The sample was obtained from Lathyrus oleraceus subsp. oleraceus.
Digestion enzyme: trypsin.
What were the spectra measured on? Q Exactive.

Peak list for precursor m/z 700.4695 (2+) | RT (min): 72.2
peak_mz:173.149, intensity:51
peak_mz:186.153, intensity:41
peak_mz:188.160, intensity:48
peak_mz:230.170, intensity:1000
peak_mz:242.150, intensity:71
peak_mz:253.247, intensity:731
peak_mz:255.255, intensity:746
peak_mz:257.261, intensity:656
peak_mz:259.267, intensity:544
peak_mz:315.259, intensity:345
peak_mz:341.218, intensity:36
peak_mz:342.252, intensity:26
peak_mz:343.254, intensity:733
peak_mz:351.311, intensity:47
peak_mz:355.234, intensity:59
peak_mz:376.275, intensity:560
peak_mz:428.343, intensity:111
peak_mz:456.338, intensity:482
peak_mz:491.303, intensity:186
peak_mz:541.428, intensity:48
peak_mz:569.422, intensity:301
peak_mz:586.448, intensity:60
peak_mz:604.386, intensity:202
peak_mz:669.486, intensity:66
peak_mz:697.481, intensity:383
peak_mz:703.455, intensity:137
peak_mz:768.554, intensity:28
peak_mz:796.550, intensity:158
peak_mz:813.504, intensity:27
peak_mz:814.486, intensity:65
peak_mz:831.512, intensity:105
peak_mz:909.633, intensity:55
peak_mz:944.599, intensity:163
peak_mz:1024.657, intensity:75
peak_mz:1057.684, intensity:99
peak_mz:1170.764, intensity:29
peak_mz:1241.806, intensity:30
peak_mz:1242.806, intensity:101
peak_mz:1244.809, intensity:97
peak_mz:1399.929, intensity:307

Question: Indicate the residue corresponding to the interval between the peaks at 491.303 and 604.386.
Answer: A residue mass of 113.084, that of leucine or isoleucine (L/I), matches the observed gap of 113.083.

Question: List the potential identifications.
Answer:
- [TMT6plex]-LILQVIDK[TMT6plex] [confident, 99%]

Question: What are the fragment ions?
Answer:
376.28 → y1
491.30 → y2
604.39 → y3
703.46 → y4
831.51 → y5
944.60 → y6
1057.68 → y7
343.25 → b1
456.34 → b2
569.42 → b3
697.48 → b4
796.55 → b5
909.63 → b6
1024.66 → b7
813.50 → y5-H2O
814.49 → y5-NH3
315.26 → a1
428.34 → a2
541.43 → a3
669.49 → a4
768.55 → a5
1399.93 → p
242.15 → int(LQ)
341.22 → int(LQV)
355.23 → int(ILQ)
230.17 → whole tag